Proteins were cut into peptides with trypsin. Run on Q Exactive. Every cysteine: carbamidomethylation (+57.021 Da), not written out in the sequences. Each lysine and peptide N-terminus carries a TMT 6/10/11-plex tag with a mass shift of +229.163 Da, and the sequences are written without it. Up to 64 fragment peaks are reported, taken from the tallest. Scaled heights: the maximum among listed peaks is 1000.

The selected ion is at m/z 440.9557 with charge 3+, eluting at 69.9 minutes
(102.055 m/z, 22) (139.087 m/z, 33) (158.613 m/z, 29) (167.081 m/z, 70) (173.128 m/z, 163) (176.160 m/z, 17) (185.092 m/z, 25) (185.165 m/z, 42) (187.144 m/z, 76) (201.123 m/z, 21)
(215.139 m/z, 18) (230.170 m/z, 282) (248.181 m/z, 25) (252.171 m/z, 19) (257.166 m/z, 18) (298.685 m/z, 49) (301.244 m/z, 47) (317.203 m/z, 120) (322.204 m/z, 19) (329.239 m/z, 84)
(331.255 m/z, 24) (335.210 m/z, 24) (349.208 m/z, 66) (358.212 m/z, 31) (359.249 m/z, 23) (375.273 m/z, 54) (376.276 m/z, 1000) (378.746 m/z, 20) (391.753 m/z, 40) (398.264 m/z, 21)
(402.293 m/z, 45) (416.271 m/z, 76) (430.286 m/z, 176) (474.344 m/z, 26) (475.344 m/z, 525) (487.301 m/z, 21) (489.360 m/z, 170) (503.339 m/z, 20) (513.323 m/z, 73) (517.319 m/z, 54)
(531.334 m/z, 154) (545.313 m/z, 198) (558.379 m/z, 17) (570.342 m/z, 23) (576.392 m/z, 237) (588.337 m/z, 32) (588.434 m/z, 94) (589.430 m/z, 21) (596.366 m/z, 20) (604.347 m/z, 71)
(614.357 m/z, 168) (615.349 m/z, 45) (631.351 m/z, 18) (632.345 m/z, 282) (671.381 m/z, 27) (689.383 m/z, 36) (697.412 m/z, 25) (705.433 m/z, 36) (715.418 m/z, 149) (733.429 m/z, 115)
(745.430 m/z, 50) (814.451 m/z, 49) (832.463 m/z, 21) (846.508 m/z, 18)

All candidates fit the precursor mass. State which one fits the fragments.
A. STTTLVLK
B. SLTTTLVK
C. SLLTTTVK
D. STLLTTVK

SLTTTLVK, candidate B.

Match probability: 99%
Interpreted peaks: 376.276 [y1]; 475.344 [y2]; 230.170 [tag ion]; 430.286 [b2]; 531.334 [b3]; 715.418 [b5-H2O]; 317.203 [b1]; 733.429 [b5]; 588.434 [y3]; 187.144 [internal-LT-CO]; 513.323 [b3-H2O]; 402.293 [a2]; 705.433 [a5]; 359.249 [y1-NH3]; 503.339 [a3]; 215.139 [internal-LT]; 846.508 [b6]
Further peaks fit a co-eluting peptide: VSESLSLK, 3+, precursor 440.94. Ions: 416.271 [b2]; 489.360 [y2]; 545.313 [b3]; 576.392 [y3]; 632.345 [b4]; 745.430 [b5]; 832.463 [b6]